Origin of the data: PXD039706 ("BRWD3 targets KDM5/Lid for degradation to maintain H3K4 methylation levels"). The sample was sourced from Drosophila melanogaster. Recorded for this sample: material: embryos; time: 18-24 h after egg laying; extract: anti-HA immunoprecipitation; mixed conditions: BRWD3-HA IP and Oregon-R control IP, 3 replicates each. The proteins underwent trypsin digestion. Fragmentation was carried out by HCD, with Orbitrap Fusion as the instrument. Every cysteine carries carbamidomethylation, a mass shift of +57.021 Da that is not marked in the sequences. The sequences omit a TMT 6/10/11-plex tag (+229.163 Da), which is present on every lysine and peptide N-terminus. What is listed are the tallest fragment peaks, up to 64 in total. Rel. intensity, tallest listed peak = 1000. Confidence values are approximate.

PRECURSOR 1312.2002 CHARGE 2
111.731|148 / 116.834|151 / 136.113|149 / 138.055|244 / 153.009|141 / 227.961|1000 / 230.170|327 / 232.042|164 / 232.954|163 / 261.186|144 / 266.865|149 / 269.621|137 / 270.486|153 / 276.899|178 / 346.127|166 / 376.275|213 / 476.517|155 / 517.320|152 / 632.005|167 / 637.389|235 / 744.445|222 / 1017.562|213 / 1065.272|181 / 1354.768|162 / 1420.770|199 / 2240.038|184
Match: SSILNCLLNENWDVVFNK (prob. 90%)
Modifications: only the fixed ones; Elemental formula: C112[13C]8H189N27[15N]2O34S; Monoisotopic mass: 2622.3882 Da; Error: -0.9 ppm; Matched intensity: 25%; Backbone bonds with an ion: 5 of 17; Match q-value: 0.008; Protein match: Apolipophorins (apolpp, Q9V496); Organism: Drosophila melanogaster; Observed mass: 2622.386 Da; Order taken from the database: S1-I3, L4-N5, C6-L7, L8-V15, F16-N17
Assignments:
intact tag	230.170
y3	637.389
b5	744.445
y1	376.275
b7	1017.562
b3	517.320